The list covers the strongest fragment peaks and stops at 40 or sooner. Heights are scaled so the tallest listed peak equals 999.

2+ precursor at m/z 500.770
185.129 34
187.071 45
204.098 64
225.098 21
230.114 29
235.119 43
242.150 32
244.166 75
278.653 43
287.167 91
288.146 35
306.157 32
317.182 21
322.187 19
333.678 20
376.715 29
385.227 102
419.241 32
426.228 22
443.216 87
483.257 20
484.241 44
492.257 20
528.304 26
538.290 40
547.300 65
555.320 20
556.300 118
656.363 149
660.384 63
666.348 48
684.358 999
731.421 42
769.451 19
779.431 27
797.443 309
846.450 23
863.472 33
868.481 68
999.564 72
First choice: HPAHLQLAN
Confidence: high
Chemical formula: C44H69N15O12 | Theoretical neutral mass: 999.5250 Da | Share of listed intensity explained: 82% | Bonds covered: 8 of 8 | From protein: Methionine--tRNA ligase, cytoplasmic (MES1, P00958) | Protein positions: 13-21 | Organism: Saccharomyces cerevisiae
Peak labels: 204.098 is y2, 317.182 is y3, 863.472 is y8, 235.119 is b2, 306.157 is b3, 443.216 is b4, 556.300 is b5, 278.653 is b5²⁺, 684.358 is b6, 797.443 is b7, 868.481 is b8, 187.071 is y2-NH3, 846.450 is y8-NH3, 288.146 is b3-H2O, 538.290 is b5-H2O, 666.348 is b6-H2O, 333.678 is b6-H2O²⁺, 779.431 is b7-H2O, 426.228 is b8-NH3²⁺, 528.304 is a5, 656.363 is a6, 769.451 is a7, 492.257 is parent-NH3²⁺, 185.129 is int(LA), 242.150 is int(LQ), 322.187 is int(AHL), 419.241 is int(PAHL), 547.300 is int(PAHLQ), 660.384 is int(PAHLQL)

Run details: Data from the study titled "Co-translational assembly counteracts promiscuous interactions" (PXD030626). Sample from Saccharomyces cerevisiae. Recorded for this sample: material: affinity pull-down eluate. Protease used: trypsin. Instrument for these spectra: Orbitrap Fusion Lumos. Note that fragments of known charge are reported as if singly charged.